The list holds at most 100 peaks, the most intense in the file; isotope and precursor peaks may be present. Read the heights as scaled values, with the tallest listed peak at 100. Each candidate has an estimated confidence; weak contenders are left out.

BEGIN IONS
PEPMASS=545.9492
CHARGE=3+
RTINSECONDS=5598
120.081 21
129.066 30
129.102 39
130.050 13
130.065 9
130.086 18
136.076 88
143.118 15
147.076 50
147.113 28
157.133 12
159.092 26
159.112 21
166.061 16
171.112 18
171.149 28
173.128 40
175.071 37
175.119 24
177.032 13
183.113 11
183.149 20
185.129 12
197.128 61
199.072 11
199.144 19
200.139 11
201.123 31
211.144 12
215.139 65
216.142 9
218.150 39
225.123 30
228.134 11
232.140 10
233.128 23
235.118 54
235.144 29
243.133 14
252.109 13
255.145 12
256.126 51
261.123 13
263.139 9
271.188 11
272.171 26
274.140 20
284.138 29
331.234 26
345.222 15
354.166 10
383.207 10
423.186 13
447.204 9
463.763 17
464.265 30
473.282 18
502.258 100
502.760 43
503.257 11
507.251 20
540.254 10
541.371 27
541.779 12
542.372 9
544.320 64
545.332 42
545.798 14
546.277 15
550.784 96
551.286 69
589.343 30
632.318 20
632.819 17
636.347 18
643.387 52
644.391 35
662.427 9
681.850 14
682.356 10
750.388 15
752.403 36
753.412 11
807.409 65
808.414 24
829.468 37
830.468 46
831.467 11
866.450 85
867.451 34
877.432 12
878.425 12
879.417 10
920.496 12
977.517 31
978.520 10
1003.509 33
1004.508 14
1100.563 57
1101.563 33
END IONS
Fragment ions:
m/z 175.119: y1 +R
m/z 272.171: y2 +P
m/z 589.343: y5 +GFI
m/z 752.403: y6 +Y
m/z 866.450: y7 +N
m/z 1003.509: y8 +H
m/z 502.258: y8++
m/z 1100.563: y9 +P
m/z 550.784: y9++
m/z 632.318: y10++ +Y
m/z 681.850: y11++ +V
m/z 175.071: b2 +SS
m/z 274.140: b3 +V
m/z 255.145: y2-NH3
m/z 256.126: b3-H2O
m/z 147.076: a2
m/z 120.081: immonium F
m/z 136.076: immonium Y
m/z 502.760: y8++ isotope
m/z 503.257: y8++ 2nd isotope
m/z 551.286: y9++ isotope
m/z 632.819: y10++ isotope
m/z 682.356: y11++ isotope
m/z 753.412: y6 isotope
m/z 867.451: y7 isotope
m/z 1004.508: y8 isotope
m/z 1101.563: y9 isotope
Shortlist:
#1 SSVVYPHNYGFIPR (very high)
Modifications: none
Error: +3.2 ppm
Matched intensity: 39%
Bonds covered: 10 of 13
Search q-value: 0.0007
Observed mass: 1634.826 Da
Specificity: one end was not made by the enzyme

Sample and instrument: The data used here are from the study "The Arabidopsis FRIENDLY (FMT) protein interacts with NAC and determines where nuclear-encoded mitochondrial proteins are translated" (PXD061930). The biological material was derived from Arabidopsis thaliana. The study asks which proteins are near the Arabidopsis FRIENDLY (FMT) protein during translation, using TurboID proximity labelling. Seedlings expressing Turbo-FMT or the Turbo-YFP control were labelled with biotin, with or without prior cycloheximide to block translation. Biotinylated proteins were purified and identified by LC-MS/MS. The sample: material: seedlings; time: 8 days growth, 6 h biotin labelling; medium: liquid medium; extract: streptavidin-purified biotinylated proteins, on-bead trypsin digest. The digestion used trypsin. The instrument in this experiment was Q Exactive Plus.